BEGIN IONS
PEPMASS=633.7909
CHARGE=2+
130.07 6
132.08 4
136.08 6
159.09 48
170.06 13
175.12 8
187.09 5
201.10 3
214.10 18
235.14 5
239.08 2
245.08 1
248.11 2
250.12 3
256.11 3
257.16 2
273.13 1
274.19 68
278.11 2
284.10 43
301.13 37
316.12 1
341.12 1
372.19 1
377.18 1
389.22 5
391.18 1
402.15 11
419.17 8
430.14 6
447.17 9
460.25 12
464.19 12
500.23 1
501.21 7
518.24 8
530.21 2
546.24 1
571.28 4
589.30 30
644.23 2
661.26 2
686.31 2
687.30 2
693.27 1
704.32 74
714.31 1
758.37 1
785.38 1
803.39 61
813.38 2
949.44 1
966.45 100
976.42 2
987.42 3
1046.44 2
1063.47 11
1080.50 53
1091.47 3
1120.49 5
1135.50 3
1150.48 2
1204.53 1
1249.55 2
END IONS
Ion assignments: 136.08 imm(Y); 159.09 imm(W); 175.12 y1; 245.08 int. DE; 250.12 int. NY-28; 257.16 y2-17; 273.13 a2; 274.19 y2; 278.11 int. NY; 284.10 b2-17; 301.13 b2; 372.19 y3-17; 377.18 int. NYV; 389.22 y3; 447.17 b3-17; 460.25 y4; 464.19 b3; 546.24 b4-17; 571.28 y5-18; 589.30 y5; 661.26 b5-17; 686.31 y6-18; 687.30 y6-17; 704.32 y6; 785.38 y7-18; 803.39 y7; 966.45 y8; 1063.47 y9-17; 1080.50 y9
Rank 1: WNYVDEADVR
Match confidence: confident, 99%
PTMs: none
Formula: C56H79N15O19
Monoisotopic mass: 1265.5677 Da
Error: -0.3 ppm
Share of listed intensity explained: 82%
Backbone bonds with an ion: 9 of 9

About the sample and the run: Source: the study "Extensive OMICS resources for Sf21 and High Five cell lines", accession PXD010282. The study covers Spodoptera frugiperda and Trichoplusia ni. Experimental condition: strain: High Five; material: cells; extract: tryptic peptides, high pH reversed-phase prefractionated; method: MaxQuant Andromeda peak list, HCD FTMS. The digest was prepared with trypsin. Processing: isotope clusters collapsed and converted to charge 1; other peaks left as measured.